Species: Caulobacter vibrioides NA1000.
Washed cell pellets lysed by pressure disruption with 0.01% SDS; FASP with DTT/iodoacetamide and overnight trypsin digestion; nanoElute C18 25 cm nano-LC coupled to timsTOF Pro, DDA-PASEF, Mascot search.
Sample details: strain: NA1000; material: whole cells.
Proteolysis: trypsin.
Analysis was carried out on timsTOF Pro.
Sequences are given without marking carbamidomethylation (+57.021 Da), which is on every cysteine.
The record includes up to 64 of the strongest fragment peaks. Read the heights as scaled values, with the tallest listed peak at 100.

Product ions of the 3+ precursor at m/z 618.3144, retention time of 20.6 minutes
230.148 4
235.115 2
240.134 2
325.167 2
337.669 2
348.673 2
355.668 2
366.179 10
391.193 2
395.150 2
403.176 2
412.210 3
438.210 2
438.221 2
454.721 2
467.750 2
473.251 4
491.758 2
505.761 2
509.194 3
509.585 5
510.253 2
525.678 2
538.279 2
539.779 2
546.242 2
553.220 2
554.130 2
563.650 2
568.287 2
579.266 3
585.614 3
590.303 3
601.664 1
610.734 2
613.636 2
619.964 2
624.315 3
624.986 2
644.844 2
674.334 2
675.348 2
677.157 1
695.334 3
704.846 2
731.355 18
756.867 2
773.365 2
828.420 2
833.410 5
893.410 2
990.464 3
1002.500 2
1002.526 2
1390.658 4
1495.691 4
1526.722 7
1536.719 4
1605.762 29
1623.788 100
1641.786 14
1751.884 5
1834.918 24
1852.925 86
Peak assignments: {"438.210": "y4+", "674.334": "y6+", "337.669": "y6++", "731.355": "y7+", "366.179": "y7++", "473.251": "y9++", "1002.500": "y10+", "695.334": "y13++", "1526.722": "y14+", "1623.788": "y15+", "1751.884": "y16+", "230.148": "b2+", "454.721": "b8++", "590.303": "b11++", "756.867": "b14++", "1605.762": "y15-H2O+", "833.410": "b7-H2O+", "1495.691": "b14-NH3+", "1852.925": "p+", "395.150": "int(PHC)", "509.194": "int(PHCN)"}
Best match: TKPHCNIGTIGHVD(-h2o)HGK
Reliability: very likely
Not ruled out: nothing close
Chemical formula: C79H125N27O23S
Calculated mass: 1851.9162 Da
Precursor error: +2.8 ppm
Matched intensity: 70%
Measured neutral mass: 1851.921 Da
Residues whose order the peaks leave open: C5-I7, T9-I10, H12-V13, H15-K17